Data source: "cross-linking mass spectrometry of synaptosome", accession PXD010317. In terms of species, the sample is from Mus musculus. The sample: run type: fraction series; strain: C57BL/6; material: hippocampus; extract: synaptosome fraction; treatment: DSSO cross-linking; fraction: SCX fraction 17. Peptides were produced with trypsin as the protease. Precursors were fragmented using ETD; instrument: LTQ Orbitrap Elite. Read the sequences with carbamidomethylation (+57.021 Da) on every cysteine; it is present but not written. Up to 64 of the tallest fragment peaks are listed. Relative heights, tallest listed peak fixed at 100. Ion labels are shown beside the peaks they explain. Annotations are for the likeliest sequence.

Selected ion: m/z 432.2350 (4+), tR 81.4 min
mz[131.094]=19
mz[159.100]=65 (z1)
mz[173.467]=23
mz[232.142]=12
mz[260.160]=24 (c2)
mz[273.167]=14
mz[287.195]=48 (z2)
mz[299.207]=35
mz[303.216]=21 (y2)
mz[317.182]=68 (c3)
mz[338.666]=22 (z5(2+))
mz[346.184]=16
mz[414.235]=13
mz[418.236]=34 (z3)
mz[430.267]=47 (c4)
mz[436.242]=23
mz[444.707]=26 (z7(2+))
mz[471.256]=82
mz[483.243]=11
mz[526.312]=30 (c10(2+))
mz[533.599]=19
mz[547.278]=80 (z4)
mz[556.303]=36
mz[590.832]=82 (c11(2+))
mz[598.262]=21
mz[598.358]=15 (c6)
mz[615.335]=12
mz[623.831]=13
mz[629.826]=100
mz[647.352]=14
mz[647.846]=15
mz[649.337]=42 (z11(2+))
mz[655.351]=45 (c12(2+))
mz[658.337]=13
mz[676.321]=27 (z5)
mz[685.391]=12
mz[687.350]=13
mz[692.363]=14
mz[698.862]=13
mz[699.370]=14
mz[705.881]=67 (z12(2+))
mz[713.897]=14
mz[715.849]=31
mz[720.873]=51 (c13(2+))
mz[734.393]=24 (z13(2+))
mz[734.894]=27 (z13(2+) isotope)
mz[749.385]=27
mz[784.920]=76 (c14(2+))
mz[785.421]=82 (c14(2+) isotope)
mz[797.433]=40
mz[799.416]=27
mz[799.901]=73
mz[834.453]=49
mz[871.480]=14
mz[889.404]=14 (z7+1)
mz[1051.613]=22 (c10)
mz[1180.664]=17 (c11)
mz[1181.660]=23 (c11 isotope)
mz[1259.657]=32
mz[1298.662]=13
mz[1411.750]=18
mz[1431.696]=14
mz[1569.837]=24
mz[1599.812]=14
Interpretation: IEGLAPKLDPEEMKR
Conf.: near certain
Modified residues: none; Formula: C75H128N20O24S; Share of listed intensity explained: 53%; Bonds covered: 10 of 14; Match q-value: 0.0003; Protein: Mitochondrial import receptor subunit TOM5 homolog (Tomm5, B1AXP6); Residues: 4-18; Observed mass: 1724.911 Da; Stretches of unproven order: I1-E2, A5-P6, K7-L8, D9-P10